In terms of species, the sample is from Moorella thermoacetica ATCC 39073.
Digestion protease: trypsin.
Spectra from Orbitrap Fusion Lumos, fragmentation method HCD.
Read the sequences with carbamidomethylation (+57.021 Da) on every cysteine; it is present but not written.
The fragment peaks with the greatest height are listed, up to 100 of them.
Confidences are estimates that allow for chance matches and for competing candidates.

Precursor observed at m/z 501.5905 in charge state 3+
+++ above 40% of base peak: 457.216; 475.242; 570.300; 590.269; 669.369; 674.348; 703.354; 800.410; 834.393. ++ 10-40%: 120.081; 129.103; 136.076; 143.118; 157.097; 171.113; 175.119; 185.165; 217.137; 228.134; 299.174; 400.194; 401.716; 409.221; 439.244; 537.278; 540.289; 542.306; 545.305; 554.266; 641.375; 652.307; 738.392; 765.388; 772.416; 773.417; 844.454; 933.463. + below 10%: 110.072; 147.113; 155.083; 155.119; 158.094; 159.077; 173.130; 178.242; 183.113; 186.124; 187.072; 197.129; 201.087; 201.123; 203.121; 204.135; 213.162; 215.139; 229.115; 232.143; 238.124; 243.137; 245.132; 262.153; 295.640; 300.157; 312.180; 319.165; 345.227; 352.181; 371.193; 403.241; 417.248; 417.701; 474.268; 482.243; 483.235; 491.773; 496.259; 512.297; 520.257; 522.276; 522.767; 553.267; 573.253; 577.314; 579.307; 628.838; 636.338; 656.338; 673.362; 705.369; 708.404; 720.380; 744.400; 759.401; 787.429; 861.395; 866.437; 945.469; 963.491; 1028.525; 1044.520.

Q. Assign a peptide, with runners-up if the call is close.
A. RQDGIVMIDYHR
Estimated probability: 99%
Not ruled out: none close

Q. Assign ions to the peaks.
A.
  110.072 imm. H
  136.076 imm. Y
  143.118 int. GI-CO
  158.094 y1-NH3
  171.113 int. GI
  175.119 y1
  185.165 int. IV-CO
  213.162 int. IV
  217.137 int. MI-CO
  238.124 y3++
  245.132 int. MI
  295.640 y4++
  312.180 y2
  352.181 y5++
  400.194 b3
  417.701 y6++
  457.216 b4
  475.242 y3
  542.306 a5
  570.300 b5
  590.269 y4
  641.375 a6
  669.369 b6
  703.354 y5
  772.416 a7
  800.410 b7
  834.393 y6
  933.463 y7
  1028.525 b9
Likely also present: RPGQTPTLDQFSR (3+, m/z 501.60): y2 262.153, y3 409.221, b4 439.244, y4 537.278, b5 540.289, y5 652.307, b7 738.392, y6 765.388, y7 866.437, y8 963.491